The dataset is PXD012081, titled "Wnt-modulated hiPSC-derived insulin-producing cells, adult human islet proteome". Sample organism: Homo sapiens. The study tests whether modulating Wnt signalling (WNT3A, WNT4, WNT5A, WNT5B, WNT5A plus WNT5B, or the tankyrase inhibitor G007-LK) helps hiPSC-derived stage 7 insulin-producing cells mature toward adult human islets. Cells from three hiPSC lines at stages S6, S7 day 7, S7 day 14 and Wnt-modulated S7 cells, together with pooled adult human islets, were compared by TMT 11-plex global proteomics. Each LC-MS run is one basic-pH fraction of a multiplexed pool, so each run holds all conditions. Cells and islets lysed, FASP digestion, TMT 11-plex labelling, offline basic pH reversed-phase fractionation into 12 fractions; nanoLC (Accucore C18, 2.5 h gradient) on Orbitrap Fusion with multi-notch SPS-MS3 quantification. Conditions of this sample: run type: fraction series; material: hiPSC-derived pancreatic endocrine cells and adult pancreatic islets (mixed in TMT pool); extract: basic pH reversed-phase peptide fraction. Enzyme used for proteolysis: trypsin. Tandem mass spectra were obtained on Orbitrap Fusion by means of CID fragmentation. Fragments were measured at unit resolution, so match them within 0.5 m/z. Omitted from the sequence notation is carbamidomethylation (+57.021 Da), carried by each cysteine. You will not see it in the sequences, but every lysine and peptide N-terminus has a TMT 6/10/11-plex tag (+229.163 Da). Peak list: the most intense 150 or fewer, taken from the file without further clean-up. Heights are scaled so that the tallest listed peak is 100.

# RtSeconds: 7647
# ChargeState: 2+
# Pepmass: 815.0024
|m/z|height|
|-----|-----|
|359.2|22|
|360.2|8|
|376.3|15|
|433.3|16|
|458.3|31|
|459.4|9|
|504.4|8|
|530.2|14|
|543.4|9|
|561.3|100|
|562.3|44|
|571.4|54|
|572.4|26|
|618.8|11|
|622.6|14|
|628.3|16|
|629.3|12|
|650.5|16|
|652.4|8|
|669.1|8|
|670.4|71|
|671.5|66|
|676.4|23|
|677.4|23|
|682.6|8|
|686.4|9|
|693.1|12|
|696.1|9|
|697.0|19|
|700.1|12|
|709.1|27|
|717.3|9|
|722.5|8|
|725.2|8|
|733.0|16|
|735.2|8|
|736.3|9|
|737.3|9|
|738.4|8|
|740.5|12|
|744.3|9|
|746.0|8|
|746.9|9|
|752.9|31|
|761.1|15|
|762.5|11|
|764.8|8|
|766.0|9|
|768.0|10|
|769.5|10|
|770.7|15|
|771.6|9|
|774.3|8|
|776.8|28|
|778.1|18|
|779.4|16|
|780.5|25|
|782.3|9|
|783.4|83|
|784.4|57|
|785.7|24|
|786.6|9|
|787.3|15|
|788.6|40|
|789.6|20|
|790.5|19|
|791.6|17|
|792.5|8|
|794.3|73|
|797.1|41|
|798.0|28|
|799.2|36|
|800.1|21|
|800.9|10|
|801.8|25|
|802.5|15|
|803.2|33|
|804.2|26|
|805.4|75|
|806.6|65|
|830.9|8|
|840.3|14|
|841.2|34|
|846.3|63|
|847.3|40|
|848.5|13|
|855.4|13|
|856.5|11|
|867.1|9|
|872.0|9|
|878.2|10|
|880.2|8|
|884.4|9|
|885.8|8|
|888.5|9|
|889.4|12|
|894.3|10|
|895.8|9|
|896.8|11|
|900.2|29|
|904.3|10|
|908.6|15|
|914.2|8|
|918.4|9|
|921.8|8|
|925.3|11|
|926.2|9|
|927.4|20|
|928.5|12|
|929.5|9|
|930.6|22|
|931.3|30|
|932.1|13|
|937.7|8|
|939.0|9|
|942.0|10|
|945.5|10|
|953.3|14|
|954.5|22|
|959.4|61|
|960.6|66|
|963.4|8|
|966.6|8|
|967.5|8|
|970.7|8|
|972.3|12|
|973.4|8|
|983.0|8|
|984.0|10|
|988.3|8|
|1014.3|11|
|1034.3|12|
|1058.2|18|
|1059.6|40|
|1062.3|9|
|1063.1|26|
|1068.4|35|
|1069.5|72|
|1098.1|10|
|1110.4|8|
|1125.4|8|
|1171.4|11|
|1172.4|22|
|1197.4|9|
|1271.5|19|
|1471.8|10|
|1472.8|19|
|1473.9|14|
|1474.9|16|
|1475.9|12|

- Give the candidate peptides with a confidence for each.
  EVLVLGLDGAGK (prob. 0.99)

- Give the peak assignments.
  376.3 -> y1, 433.3 -> y2, 504.4 -> y3, 561.3 -> y4, 676.4 -> y5, 846.3 -> y7, 959.4 -> y8, 359.2 -> b1, 458.3 -> b2, 571.4 -> b3, 670.4 -> b4, 783.4 -> b5, 1068.4 -> b8, 1125.4 -> b9, 652.4 -> b4-H2O, 360.2 -> b1 isotope, 459.4 -> b2 isotope, 562.3 -> y4 isotope, 572.4 -> b3 isotope, 847.3 -> y7 isotope

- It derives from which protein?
  ADP-ribosylation factor-like protein 10 (ARL10, Q8N8L6), residues 79 to 90.

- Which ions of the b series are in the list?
  b1, b2, b3, b4, b5, b8 and b9.

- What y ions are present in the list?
  y1, y2, y3, y4, y5, y7 and y8.